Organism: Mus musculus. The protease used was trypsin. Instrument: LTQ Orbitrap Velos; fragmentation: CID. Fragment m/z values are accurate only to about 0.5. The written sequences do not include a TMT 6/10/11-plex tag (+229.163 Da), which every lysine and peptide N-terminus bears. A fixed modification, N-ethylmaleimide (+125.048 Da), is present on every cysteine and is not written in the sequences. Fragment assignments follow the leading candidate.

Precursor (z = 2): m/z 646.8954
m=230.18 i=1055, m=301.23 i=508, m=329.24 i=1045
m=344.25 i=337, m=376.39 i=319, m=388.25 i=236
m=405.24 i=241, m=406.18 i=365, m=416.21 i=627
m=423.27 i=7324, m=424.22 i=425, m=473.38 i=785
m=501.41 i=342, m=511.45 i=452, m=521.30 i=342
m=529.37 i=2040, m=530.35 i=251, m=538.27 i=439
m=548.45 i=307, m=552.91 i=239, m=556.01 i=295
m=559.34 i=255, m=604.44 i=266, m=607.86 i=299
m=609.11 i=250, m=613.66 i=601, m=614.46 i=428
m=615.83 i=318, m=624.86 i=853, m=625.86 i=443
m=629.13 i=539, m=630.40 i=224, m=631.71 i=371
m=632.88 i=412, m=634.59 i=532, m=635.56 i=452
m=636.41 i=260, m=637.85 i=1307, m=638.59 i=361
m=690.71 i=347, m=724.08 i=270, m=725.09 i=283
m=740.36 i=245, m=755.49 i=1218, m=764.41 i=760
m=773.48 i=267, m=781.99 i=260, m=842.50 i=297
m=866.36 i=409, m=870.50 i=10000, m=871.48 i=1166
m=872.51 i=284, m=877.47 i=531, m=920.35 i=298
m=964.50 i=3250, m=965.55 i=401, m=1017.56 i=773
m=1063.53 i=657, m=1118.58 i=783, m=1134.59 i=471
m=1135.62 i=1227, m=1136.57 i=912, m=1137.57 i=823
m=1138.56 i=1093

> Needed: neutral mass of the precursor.
Applying (m/z − 1.00728) × 2 yields 1291.776 Da.

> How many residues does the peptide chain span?
Its length is 9 residues.

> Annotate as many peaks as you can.
423.27 = y3+ +FTR | 538.27 = y4+ +D | 764.41 = y6+ +LL | 877.47 = y7+ +I | 964.50 = y8+ +S | 329.24 = b1+ +V | 416.21 = b2+ +S | 529.37 = b3+ +I | 755.49 = b5+ +LL | 870.50 = b6+ +D | 1017.56 = b7+ +F | 1118.58 = b8+ +T | 405.24 = y3-H2O+ | 406.18 = y3-NH3+ | 511.45 = b3-H2O+ | 301.23 = a1+ | 388.25 = a2+ | 501.41 = a3+ | 842.50 = a6+ | 637.85 = parent-H2O++ | 424.22 = y3+ iso1 | 530.35 = b3+ iso1 | 871.48 = b6+ iso1 | 965.55 = y8+ iso1

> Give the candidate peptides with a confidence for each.
VSILLDFTR - 99%